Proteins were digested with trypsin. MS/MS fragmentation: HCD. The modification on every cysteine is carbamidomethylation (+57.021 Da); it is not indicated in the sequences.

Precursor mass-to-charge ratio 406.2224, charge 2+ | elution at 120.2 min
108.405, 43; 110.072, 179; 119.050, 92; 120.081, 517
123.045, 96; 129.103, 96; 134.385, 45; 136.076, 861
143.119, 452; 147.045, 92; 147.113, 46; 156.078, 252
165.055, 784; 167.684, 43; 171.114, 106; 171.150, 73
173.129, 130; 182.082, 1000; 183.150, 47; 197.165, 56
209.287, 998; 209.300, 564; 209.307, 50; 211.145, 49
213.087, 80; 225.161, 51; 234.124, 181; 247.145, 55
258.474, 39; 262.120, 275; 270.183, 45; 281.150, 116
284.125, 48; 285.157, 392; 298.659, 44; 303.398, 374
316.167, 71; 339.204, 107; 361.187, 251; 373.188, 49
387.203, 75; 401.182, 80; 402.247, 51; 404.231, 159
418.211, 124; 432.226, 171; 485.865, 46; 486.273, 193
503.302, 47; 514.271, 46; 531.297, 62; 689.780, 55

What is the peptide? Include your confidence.
1. GINFVVY, probable

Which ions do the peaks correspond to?
182.082: y_1
281.150: y_2
171.114: b_2
285.157: b_3
432.226: b_4
531.297: b_5
514.271: b_5-NH3
143.119: a_2
404.231: a_4
503.302: a_5
361.187: int(NFV)
120.081: immonium F
136.076: immonium Y